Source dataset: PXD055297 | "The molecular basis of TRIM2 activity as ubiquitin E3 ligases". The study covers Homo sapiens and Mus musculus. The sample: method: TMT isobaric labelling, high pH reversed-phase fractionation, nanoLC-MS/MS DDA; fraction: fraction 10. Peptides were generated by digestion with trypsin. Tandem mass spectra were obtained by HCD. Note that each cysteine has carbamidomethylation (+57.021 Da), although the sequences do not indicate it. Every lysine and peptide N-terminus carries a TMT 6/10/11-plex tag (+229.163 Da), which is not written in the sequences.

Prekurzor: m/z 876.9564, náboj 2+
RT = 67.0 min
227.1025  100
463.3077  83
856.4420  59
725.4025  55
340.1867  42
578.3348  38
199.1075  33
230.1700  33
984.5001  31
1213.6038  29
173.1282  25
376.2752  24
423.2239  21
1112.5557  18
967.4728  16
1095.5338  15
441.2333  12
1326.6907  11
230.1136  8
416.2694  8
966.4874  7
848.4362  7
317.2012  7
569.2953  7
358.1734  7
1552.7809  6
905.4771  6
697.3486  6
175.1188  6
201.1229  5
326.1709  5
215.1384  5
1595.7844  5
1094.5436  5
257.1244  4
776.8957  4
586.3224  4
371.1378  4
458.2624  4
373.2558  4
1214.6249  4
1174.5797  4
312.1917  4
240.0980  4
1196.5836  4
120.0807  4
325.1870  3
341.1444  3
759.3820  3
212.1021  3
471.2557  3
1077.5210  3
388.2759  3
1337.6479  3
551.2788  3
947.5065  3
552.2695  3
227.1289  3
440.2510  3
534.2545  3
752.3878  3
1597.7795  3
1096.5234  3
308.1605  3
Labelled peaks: y1 +R 175.1188; y3 +VV 373.2558; y8 905.4771; y11 +GPD 1174.5797; y12 +Y 1337.6479; b1 +S 317.2012; b2 +V 416.2694; b6 848.4362; b7 +V 947.5065; y4-NH3 471.2557; a2 388.2759; immonium F 120.0807; tag ion 230.1700
Interpretation: SVYGPDVFGNDVVR, 75%
Measured neutral mass: 1751.898 Da